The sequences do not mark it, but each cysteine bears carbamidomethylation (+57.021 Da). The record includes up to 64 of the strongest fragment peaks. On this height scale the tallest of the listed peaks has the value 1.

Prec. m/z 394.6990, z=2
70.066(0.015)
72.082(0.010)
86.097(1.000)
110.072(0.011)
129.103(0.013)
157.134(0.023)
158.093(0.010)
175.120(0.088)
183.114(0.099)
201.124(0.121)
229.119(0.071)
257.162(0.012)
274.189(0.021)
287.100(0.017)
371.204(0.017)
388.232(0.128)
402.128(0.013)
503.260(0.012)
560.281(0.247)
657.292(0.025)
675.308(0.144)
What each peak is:
  175.12 y1 +R
  274.19 y2 +V
  388.23 y3 +N
  503.26 y4 +D
  560.28 y5 +G
  675.31 y6 +D
  229.12 b2 +LD
  158.09 y1-NH3
  257.16 y2-NH3
  371.20 y3-NH3
  657.29 y6-H2O
  201.12 a2
  287.10 GDN internal
  402.13 DGDN internal
  72.08 V immonium
  86.10 L/I immonium
ID: LDGDNVR - 0.99
Mods: none
Theoretical neutral mass: 787.3824 Da
Mass error: +1.3 ppm
Intensity explained: 92%
Bonds covered: 6 of 6
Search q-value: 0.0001
From protein: Adenylyl-sulfate kinase (FUG_LOCUS580606, A0A2H3GEL7)
Position in protein: 58-64
Protein's organism: Gibberella zeae
Neutral mass: 787.383 Da
Residues the ladder does not order: none

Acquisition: The sample material stems from Fusarium graminearum. The sample: extract: stress granule-enriched fraction. Digestion of the proteins employed trypsin. The mass spectrometer used for acquisition was Q Exactive.